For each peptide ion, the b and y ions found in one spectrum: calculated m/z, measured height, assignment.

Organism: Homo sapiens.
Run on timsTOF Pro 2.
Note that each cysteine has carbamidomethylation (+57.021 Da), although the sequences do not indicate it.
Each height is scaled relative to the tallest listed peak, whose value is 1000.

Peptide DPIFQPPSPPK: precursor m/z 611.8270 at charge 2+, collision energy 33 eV
moz=326.171 h=543 ann=b3
moz=341.218 h=391 ann=y3
moz=473.239 h=492 ann=b4
moz=525.303 h=498 ann=y5
moz=601.298 h=401 ann=b5
moz=622.356 h=1000 ann=y6
moz=750.414 h=502 ann=y7
moz=795.404 h=640 ann=b7
moz=882.436 h=655 ann=b8
moz=897.483 h=574 ann=y8
moz=1010.567 h=315 ann=y9

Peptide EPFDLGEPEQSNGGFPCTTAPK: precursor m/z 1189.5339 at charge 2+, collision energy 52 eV
moz=244.166 h=516 ann=y2
moz=416.250 h=516 ann=y4
moz=489.198 h=368 ann=b4
moz=517.298 h=503 ann=y5
moz=602.282 h=574 ann=b5
moz=659.304 h=381 ann=b6
moz=774.381 h=329 ann=y7
moz=788.346 h=1000 ann=b7
moz=885.399 h=574 ann=b8
moz=921.450 h=355 ann=y8
moz=978.471 h=587 ann=y9
moz=1035.493 h=639 ann=y10
moz=1149.536 h=452 ann=y11
moz=1236.568 h=613 ann=y12
moz=1493.669 h=406 ann=y14
moz=1590.722 h=626 ann=y15

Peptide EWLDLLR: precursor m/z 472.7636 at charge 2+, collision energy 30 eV
moz=288.203 h=471 ann=y2
moz=401.287 h=332 ann=y3
moz=516.314 h=738 ann=y4
moz=629.398 h=1000 ann=y5
moz=815.477 h=242 ann=y6

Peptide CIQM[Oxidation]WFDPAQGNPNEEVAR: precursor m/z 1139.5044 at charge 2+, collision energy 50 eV
moz=402.181 h=1000 ann=b3
moz=474.267 h=778 ann=y4
moz=549.216 h=322 ann=b4
moz=603.310 h=361 ann=y5
moz=717.353 h=355 ann=y6
moz=735.295 h=650 ann=b5
moz=814.405 h=556 ann=y7
moz=882.364 h=517 ann=b6
moz=928.448 h=117 ann=y8
moz=985.470 h=467 ann=y9
moz=997.391 h=361 ann=b7
moz=1113.528 h=422 ann=y10
moz=1165.480 h=306 ann=b9
moz=1184.565 h=111 ann=y11
moz=1281.618 h=267 ann=y12
moz=1396.645 h=311 ann=y13
moz=1464.604 h=617 ann=b12
moz=1543.714 h=228 ann=y14

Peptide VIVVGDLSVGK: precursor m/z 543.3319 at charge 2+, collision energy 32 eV
moz=213.160 h=444 ann=b2
moz=303.203 h=357 ann=y3
moz=312.228 h=411 ann=b3
moz=390.235 h=259 ann=y4
moz=503.319 h=246 ann=y5
moz=618.346 h=266 ann=y6
moz=675.367 h=583 ann=y7
moz=774.436 h=1000 ann=y8
moz=783.461 h=354 ann=b8
moz=873.504 h=643 ann=y9
moz=986.588 h=141 ann=y10

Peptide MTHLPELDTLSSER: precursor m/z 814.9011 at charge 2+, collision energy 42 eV
moz=370.154 h=731 ann=b3
moz=478.226 h=94 ann=y4
moz=483.238 h=1000 ann=b4
moz=692.357 h=179 ann=y6
moz=807.384 h=332 ann=y7
moz=920.468 h=458 ann=y8
moz=1038.492 h=507 ann=b9
moz=1146.564 h=368 ann=y10